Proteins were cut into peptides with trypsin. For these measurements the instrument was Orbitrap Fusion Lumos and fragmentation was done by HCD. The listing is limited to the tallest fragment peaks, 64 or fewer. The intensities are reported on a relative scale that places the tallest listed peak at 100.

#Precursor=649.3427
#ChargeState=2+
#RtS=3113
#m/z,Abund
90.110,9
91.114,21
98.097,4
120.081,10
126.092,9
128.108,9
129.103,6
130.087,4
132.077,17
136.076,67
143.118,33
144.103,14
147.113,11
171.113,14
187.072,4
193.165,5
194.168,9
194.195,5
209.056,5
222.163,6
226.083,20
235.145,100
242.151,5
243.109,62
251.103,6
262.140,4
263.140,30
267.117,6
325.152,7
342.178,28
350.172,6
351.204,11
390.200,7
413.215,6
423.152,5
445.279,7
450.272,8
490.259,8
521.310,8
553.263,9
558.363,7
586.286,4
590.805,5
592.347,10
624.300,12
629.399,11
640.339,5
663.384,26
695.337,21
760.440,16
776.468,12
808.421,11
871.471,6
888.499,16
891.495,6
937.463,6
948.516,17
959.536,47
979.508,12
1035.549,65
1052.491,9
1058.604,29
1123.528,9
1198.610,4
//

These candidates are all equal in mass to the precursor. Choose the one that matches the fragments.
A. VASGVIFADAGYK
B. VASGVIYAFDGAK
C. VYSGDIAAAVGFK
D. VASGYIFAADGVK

VYSGDIAAAVGFK, listed as C. How many b and y ions does each candidate match? 5 for A, 4 for B, 13 for C and 4 for D.

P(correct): 99%
Peak labels:
* 147.113 = y1
* 351.204 = y3
* 450.272 = y4
* 521.310 = y5
* 592.347 = y6
* 663.384 = y7
* 776.468 = y8
* 891.495 = y9
* 948.516 = y10
* 1035.549 = y11
* 1198.610 = y12
* 263.140 = b2
* 350.172 = b3
* 129.103 = y1-H2O
* 130.087 = y1-NH3
* 590.805 = y12-H2O 2+
* 235.145 = a2
* 640.339 = parent-H2O 2+
* 143.118 = int. AV-CO
* 171.113 = int. AV
* 242.151 = int. AAV
* 251.103 = int. YS
* 423.152 = int. YSGD
* 120.081 = immonium F
* 136.076 = immonium Y